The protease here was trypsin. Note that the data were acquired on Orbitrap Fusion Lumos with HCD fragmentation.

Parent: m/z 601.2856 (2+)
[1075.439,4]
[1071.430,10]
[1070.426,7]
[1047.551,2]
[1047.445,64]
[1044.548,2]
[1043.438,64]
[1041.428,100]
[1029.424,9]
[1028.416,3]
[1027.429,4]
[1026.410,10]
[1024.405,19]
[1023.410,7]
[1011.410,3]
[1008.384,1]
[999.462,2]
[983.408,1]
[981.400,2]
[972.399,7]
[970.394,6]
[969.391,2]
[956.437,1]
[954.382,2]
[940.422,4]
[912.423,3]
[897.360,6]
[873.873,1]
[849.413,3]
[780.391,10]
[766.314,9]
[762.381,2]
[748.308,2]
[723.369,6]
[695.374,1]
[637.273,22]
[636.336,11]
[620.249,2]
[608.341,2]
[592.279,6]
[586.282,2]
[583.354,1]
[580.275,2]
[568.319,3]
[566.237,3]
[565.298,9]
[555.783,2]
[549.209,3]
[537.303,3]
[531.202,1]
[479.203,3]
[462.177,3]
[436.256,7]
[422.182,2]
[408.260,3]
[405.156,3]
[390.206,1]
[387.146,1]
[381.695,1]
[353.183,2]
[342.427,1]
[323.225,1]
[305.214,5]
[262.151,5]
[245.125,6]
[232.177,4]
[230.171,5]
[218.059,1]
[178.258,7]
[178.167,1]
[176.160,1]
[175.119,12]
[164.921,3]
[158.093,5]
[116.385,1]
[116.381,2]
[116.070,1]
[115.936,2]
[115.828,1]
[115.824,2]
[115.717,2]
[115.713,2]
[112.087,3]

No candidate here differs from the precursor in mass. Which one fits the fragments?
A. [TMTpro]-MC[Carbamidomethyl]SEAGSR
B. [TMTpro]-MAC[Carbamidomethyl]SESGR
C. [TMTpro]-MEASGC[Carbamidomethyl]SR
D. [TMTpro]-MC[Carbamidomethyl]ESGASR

Answer: C

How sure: 99%
Peak annotations: y1 = 175.119 | y2 = 262.151 | y3 = 422.182 | y4 = 479.203 | y5 = 566.237 | y6 = 637.273 | y7 = 766.314 | b1 = 436.256 | b2 = 565.298 | b3 = 636.336 | b4 = 723.369 | b5 = 780.391 | b6 = 940.422 | y1-NH3 = 158.093 | y2-NH3 = 245.125 | y3-NH3 = 405.156 | y4-NH3 = 462.177 | y5-NH3 = 549.209 | y6-NH3 = 620.249 | y7-H2O = 748.308 | b5-H2O = 762.381 | a1 = 408.260 | a2 = 537.303 | a3 = 608.341 | a4 = 695.374 | a6 = 912.423 | precursor-H2O²⁺ = 592.279 | immonium R-NH3 = 112.087 | cleaved tag = 305.214